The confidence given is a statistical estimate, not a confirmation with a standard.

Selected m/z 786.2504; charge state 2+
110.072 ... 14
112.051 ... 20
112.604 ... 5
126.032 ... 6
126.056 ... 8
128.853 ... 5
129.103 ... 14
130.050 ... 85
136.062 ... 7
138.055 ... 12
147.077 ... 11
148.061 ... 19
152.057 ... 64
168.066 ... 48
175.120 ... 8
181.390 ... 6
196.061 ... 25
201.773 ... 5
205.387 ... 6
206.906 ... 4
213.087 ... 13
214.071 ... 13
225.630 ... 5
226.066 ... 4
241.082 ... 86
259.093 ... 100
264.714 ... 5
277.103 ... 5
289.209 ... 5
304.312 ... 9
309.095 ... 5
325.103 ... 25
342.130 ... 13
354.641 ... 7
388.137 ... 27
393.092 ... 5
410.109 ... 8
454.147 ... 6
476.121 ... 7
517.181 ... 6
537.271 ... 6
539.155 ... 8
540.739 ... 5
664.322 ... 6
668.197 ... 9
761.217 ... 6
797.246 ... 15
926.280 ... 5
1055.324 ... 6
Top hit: none found

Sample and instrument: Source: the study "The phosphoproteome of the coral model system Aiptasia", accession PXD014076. Sample from Exaiptasia diaphana. Enzyme: trypsin. Charge deconvolution was applied to those fragments whose charge was readable.